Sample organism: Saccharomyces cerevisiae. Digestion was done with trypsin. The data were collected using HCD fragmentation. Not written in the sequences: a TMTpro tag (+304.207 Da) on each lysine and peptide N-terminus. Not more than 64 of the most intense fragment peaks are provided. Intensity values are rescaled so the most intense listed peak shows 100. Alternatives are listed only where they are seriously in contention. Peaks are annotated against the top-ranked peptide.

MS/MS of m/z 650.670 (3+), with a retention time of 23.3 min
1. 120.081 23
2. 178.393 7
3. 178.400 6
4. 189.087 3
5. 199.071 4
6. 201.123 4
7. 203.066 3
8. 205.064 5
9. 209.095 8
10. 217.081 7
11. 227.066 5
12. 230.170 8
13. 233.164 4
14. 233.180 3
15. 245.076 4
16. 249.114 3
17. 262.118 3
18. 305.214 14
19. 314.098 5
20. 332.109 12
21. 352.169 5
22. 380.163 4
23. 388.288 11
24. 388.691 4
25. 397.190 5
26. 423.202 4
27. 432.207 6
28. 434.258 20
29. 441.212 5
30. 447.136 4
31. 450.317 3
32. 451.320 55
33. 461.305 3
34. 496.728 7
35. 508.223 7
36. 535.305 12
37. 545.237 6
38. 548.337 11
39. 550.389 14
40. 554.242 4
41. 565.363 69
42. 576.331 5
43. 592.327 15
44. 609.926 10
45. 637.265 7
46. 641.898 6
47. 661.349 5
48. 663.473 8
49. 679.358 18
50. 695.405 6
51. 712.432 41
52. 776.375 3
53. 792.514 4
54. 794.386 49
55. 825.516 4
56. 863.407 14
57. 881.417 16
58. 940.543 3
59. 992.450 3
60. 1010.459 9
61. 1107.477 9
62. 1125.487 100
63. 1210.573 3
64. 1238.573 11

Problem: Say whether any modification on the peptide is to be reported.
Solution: Nope.

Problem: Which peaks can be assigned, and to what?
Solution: 120.081 (immonium F) | 189.087 (int. SE-CO) | 199.071 (int. SE-H2O) | 203.066 (int. SD) | 217.081 (int. SE) | 227.066 (int. ED-H2O) | 245.076 (int. ED) | 262.118 (int. FN) | 305.214 (whole tag) | 314.098 (int. DSE-H2O) | 332.109 (int. DSE) | 434.258 (b1+) | 447.136 (int. DSED) | 451.320 (y1+) | 535.305 (b2+) | 548.337 (y2-NH3+) | 565.363 (y2+) | 592.327 (b3+) | 661.349 (b4-H2O+) | 679.358 (b4+) | 695.405 (y3-NH3+) | 712.432 (y3+) | 776.375 (b5-H2O+) | 794.386 (b5+) | 825.516 (y4+) | 863.407 (b6-H2O+) | 881.417 (b6+) | 940.543 (y5+) | 992.450 (b7-H2O+) | 1010.459 (b7+) | 1107.477 (b8-H2O+) | 1125.487 (b8+) | 1210.573 (a9+) | 1238.573 (b9+)

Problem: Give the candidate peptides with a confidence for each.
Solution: ETGSDSEDLFNK
Certainty: 99%
Close rivals: -